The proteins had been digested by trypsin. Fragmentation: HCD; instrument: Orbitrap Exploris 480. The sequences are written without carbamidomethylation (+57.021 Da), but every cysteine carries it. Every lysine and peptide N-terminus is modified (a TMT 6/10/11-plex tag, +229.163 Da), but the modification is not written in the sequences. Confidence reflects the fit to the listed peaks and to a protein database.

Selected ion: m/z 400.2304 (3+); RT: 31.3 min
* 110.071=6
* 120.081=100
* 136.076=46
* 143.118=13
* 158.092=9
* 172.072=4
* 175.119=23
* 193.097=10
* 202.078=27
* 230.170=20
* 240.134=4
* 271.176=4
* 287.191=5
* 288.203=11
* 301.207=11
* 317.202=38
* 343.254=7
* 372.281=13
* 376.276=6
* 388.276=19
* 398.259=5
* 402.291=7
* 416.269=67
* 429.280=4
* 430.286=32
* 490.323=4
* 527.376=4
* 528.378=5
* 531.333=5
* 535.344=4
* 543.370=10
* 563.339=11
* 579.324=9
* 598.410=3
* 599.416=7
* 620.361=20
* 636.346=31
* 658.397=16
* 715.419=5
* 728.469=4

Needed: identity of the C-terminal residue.
The residue is arginine (R).

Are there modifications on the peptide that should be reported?
None.

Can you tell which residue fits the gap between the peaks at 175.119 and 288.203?
Gap: 113.084 | Match: leucine or isoleucine (L/I) | Residue mass: 113.084

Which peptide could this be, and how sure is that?
SVFGYQLR
ID confidence: 98%

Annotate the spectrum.
175.119 = y1; 288.203 = y2; 579.324 = y4; 636.346 = y5; 317.202 = b1; 416.269 = b2; 563.339 = b3; 620.361 = b4; 158.092 = y1-NH3; 271.176 = y2-NH3; 398.259 = b2-H2O; 388.276 = a2; 535.344 = a3; 120.081 = immonium F; 136.076 = immonium Y; 230.170 = whole tag

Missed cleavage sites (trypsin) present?
None present.

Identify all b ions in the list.
b1, b2, b3 and b4.

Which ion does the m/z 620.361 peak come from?
m/z 620.361: b4, the first 4 residues (SVFG), charge 1+.

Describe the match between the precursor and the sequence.
Error in ppm: -1.3 (calculated m/z 400.2309).